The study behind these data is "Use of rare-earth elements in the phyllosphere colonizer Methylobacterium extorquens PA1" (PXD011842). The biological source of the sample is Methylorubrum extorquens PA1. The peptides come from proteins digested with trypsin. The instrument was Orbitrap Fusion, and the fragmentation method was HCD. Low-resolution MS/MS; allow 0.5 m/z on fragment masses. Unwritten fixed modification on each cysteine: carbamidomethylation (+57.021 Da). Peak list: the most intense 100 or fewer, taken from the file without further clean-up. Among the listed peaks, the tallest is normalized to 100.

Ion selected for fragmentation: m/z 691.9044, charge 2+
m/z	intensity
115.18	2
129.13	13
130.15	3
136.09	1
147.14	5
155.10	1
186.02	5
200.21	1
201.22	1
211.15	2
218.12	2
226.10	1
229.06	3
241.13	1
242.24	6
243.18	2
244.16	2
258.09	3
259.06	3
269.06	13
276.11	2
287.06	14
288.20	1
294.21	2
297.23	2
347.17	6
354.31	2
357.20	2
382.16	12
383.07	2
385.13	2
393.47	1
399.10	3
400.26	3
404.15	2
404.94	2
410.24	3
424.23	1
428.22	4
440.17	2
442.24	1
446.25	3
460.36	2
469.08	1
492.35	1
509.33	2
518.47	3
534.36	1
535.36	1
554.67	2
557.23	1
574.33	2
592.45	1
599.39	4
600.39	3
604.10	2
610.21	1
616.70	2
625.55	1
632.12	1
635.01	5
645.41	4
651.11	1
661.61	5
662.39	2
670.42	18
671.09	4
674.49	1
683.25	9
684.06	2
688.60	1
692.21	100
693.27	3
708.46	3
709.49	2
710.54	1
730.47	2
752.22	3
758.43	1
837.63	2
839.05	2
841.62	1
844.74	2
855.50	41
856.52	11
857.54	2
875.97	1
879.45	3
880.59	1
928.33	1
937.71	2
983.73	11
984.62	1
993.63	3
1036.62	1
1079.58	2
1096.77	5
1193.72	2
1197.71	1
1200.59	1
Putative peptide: [Carbamyl]-AATLKPIAQVAEK
Reliability: 85%
Competing matches: something else (confidence 15%)
Modifications: carbamylation on the N-terminus | Formula: C61H107N17O19 | Intensity explained: 40% | Species: Methylorubrum extorquens | Neutral mass: 1381.794 Da | Residues whose order the peaks leave open: none
What each peak is: b1 115.18; y1-H2O 129.13; y1 147.14; b2 186.02; b3-H2O 269.06; y2 276.11; b3 287.06; y3 347.17; b4-H2O 382.16; b4-H2O iso1 383.07; b4 400.26; y4 446.25; y5 574.33; y11²⁺ 599.39; y12²⁺ 635.01; y6 645.41; precursor-H2O²⁺ 683.25; y7 758.43; y8 855.50; y8 iso1 856.52; b9 937.71; y9 983.73; y9 iso1 984.62; b10 1036.62; y10 1096.77; y11 1197.71